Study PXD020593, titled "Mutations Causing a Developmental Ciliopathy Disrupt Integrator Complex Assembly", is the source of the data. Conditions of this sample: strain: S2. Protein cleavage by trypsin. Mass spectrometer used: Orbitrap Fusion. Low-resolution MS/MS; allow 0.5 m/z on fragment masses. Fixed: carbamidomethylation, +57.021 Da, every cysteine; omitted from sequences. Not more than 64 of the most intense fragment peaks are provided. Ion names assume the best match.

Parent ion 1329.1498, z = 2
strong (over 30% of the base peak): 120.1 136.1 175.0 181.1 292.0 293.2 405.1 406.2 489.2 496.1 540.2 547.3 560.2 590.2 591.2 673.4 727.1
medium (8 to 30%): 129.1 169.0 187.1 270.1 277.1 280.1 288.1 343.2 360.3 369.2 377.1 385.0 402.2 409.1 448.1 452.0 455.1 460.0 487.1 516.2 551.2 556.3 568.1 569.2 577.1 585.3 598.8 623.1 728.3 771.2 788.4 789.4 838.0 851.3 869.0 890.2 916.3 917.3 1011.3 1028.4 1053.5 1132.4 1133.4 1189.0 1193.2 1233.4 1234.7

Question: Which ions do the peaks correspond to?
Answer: b(2) 292.0, b(3) 405.1, y(5) 560.2, y(6) 673.4, a(4) 540.2, y(1) 175.0, y(4) 489.2, y(8) 916.3, y(7) 788.4, y(2) 288.1, y(11) 1233.4, b(4) 568.1, b(4)-NH3 551.2, y(2)-H2O 270.1, y(10) 1132.4, a(3) 377.1

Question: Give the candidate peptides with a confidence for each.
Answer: YQLYVGNLTWWTTDQDIANSLR
Conf.: confident, 99%